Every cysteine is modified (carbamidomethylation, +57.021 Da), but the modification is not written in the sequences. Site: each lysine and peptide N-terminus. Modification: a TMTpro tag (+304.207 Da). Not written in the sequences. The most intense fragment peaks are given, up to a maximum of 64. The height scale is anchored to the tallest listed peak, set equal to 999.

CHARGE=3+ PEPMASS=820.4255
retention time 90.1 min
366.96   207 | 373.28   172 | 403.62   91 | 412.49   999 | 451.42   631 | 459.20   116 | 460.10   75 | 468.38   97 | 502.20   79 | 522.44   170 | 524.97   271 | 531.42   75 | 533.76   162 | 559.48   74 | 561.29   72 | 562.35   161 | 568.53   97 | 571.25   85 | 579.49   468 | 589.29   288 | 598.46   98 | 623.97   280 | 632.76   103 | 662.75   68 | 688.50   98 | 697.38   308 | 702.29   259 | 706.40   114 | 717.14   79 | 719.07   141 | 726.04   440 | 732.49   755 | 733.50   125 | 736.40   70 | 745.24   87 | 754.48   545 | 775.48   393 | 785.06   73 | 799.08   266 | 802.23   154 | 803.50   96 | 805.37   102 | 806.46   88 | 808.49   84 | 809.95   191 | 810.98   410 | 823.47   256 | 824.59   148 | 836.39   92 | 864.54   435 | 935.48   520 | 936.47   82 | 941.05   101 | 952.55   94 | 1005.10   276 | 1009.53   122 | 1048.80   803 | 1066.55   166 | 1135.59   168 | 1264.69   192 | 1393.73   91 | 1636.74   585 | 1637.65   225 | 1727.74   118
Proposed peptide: PMDTSVLSEEGGEPFQK, near certain, 99%
Modifications: only the fixed ones
Elemental formula: C95[13C]14H173N21[15N]4O36S
Share of listed intensity explained: 66%
Bond coverage: 11 of 16
Protein: TP53-binding protein 1 (TP53BP1, Q12888)
Neutral mass: 2458.255 Da
Residues whose order the peaks leave open: P1-S5, P14-F15
Explained peaks:
ion	m/z
y1	451.42
y2	579.49
y4	823.47
y4^2	412.49
y5	952.55
y6	1009.53
y7	1066.55
y8^2	598.46
y9^2	662.75
y10^2	706.40
b5	836.39
b6	935.48
b7	1048.80
b8	1135.59
b8^2	568.53
b9	1264.69
b9^2	632.76
b10	1393.73
b10^2	697.38
b11^2	726.04
b12^2	754.48
b13	1636.74
b15^2	941.05
b16^2	1005.10
y2-18	561.29
y2-17	562.35
y8-18^2	589.29
y12-18^2	803.50
b8-18^2	559.48
b9-18^2	623.97
b10-18^2	688.50
b11-18^2	717.14
b13-18^2	809.95
a5	808.49
b7^2 or y7-18^2	524.97
y4 M+1	824.59
b6 M+1	936.47
b13 M+1	1637.65

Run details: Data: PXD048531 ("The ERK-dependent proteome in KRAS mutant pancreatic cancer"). The sample comes from Homo sapiens. Experimental condition: material: cultured cells; health: pancreatic ductal adenocarcinoma (KRAS mutant); extract: total peptides (global proteome); multiplexed conditions: SCH772984 1 uM vs vehicle (DMSO), 1 h and 24 h; fraction: 16. Digest: trypsin. Data were collected with CID fragmentation on Orbitrap Fusion Lumos. Fragments were measured at unit resolution, so match them within 0.5 m/z.